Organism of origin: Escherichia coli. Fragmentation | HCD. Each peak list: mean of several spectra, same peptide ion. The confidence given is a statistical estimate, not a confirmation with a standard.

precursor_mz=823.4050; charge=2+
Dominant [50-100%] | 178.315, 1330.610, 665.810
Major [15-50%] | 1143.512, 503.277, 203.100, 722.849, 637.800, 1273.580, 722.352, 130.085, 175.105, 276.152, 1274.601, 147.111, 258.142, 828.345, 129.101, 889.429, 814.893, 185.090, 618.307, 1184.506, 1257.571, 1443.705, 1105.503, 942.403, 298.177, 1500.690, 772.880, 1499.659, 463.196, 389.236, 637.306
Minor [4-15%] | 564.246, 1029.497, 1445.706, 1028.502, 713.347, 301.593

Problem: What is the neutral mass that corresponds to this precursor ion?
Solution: From (m/z − 1.00728) × 2 we get 1644.795 Da.

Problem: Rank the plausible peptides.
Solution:
#1 TTLGPATDRDN[Deamidated]NLEK, probability 98%

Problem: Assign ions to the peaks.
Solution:
1330.610,y12
665.810,y12^2
1143.512,b11
503.277,y4
203.100,b2
722.849,y13^2 isotope
1273.580,y11
722.352,y13^2
130.085,y1-NH3
175.105,a2
276.152,y2
1274.601,y11 isotope
147.111,y1
258.142,y2-H2O
129.101,y1-H2O
889.429,y7
814.893,precursor-NH3^2
185.090,b2-H2O
618.307,y5
1257.571,b12
1443.705,y13
1105.503,y9
298.177,b3-H2O
772.880,y14^2
1499.659,b14
389.236,y3
637.306,y11^2
1029.497,b10 isotope
1028.502,b10
713.347,y13-H2O^2

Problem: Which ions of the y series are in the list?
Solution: y1, y2, y3, y4, y5, y7, y9, y11, y12, y13 and y14.

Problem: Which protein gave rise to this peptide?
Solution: Pyruvate kinase II (pykA, P21599), residues 12 to 26.

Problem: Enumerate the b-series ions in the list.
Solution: b2, b10, b11, b12 and b14.

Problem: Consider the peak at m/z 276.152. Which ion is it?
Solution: The ion y2 gives the peak at m/z 276.152; it corresponds to the last 2 residues (EK), charge 1+.